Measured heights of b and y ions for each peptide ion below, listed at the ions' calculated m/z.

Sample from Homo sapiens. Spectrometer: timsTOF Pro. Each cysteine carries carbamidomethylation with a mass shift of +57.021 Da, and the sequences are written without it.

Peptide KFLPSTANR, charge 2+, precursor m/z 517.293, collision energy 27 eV
389.255 (int. 34) [b3]
548.279 (int. 27) [y5]
645.331 (int. 100) [y6]
758.416 (int. 52) [y7]
905.484 (int. 52) [y8]

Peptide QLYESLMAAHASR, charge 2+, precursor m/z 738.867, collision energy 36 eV
242.150 (int. 64) [b2]
333.188 (int. 50) [y3]
405.213 (int. 25) [b3]
470.247 (int. 100) [y4]
534.256 (int. 53) [b4]
541.284 (int. 53) [y5]
612.321 (int. 41) [y6]
621.288 (int. 46) [b5]
734.372 (int. 20) [b6]
743.362 (int. 71) [y7]
856.446 (int. 55) [y8]
943.478 (int. 64) [y9]
1007.487 (int. 44) [b9]
1072.520 (int. 33) [y10]
1235.584 (int. 68) [y11]
1302.615 (int. 10) [b12]
1348.668 (int. 10) [y12]

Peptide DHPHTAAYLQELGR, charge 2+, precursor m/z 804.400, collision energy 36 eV
253.093 (int. 100) [b2]
345.224 (int. 60) [y3]
715.410 (int. 15) [y6]
949.510 (int. 15) [y8]
1020.547 (int. 18) [y9]
1121.595 (int. 18) [y10]
1263.575 (int. 37) [b11]
1355.707 (int. 45) [y12]

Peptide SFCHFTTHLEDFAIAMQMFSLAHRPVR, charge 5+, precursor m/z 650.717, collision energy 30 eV
424.764 (int. 59) [y7++]
441.184 (int. 22) [b7++]
541.815 (int. 47) [y9++]
607.335 (int. 96) [y10++]
630.777 (int. 36) [b10++]
671.364 (int. 100) [y11++]
679.266 (int. 31) [b5]
688.290 (int. 39) [b11++]
736.884 (int. 10) [y12++]
761.825 (int. 28) [b12++]
772.403 (int. 59) [y13++]
797.343 (int. 37) [b13++]
828.945 (int. 22) [y14++]
889.404 (int. 50) [b15++]
1018.420 (int. 9) [b8]
1543.798 (int. 9) [y13]

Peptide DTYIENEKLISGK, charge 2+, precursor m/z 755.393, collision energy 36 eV
217.082 (int. 55) [b2]
291.166 (int. 100) [y3]
380.145 (int. 57) [b3]
404.250 (int. 37) [y4]
493.229 (int. 48) [b4]
517.334 (int. 30) [y5]
622.272 (int. 24) [b5]
645.429 (int. 55) [y6]
736.315 (int. 17) [b6]
774.472 (int. 30) [y7]
888.515 (int. 47) [y8]
1017.557 (int. 42) [y9]
1106.536 (int. 29) [b9]
1130.642 (int. 42) [y10]
1219.620 (int. 49) [b10]
1293.705 (int. 33) [y11]

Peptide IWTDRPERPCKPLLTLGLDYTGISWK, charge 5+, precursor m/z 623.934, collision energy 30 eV
333.192 (int. 34) [y2]
420.224 (int. 100) [y3]
533.308 (int. 81) [y4]
590.330 (int. 61) [y5]
691.377 (int. 31) [y6]
720.364 (int. 52) [b11++]
768.891 (int. 62) [b12++]
825.433 (int. 17) [b13++]
854.441 (int. 91) [y7]
881.975 (int. 86) [b14++]
932.499 (int. 14) [b15++]
1017.551 (int. 53) [b17++]
1074.093 (int. 33) [b18++]
1131.607 (int. 34) [b19++]
1292.173 (int. 16) [b22++]

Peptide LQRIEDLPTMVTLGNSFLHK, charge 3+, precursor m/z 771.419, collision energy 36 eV
242.150 (int. 61) [b2]
397.256 (int. 28) [y3]
401.714 (int. 40) [y7++]
434.748 (int. 33) [b7++]
458.256 (int. 32) [y8++]
483.274 (int. 36) [b8++]
508.780 (int. 37) [y9++]
533.798 (int. 30) [b9++]
544.324 (int. 22) [y4]
558.314 (int. 19) [y10++]
599.318 (int. 23) [b10++]
631.356 (int. 20) [y5]
648.853 (int. 28) [b11++]
699.377 (int. 30) [b12++]
745.399 (int. 12) [y6]
755.405 (int. 57) [b6]
784.429 (int. 23) [b14++]
802.421 (int. 100) [y7]
868.489 (int. 20) [b7]
915.505 (int. 23) [y8]
965.541 (int. 25) [b8]
1016.552 (int. 42) [y9]
1066.589 (int. 31) [b9]
1115.621 (int. 20) [y10]
1197.630 (int. 14) [b10]
1397.746 (int. 13) [b12]
1444.762 (int. 5) [y13]

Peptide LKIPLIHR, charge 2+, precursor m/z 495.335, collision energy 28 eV
242.186 (int. 24) [b2]
355.270 (int. 40) [b3]
425.262 (int. 40) [y3]
452.323 (int. 13) [b4]
538.346 (int. 21) [y4]
635.399 (int. 100) [y5]
748.483 (int. 24) [y6]
876.578 (int. 14) [y7]

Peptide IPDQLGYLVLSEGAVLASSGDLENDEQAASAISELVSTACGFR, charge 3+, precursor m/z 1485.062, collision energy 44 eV
379.209 (int. 40) [y3]
539.240 (int. 11) [y4]
610.277 (int. 44) [y5]
711.324 (int. 61) [y6]
798.356 (int. 23) [y7]
897.425 (int. 47) [y8]
1010.509 (int. 41) [y9]
1112.635 (int. 47) [b10]
1184.558 (int. 10) [y22++]
1199.667 (int. 30) [b11]
1226.583 (int. 28) [y11]
1314.098 (int. 100) [y25++]
1339.667 (int. 23) [y12]
1393.133 (int. 39) [y27++]
1410.705 (int. 56) [y13]
1449.675 (int. 13) [y28++]
1456.768 (int. 54) [b14]
1497.737 (int. 24) [y14]
1555.837 (int. 51) [b15]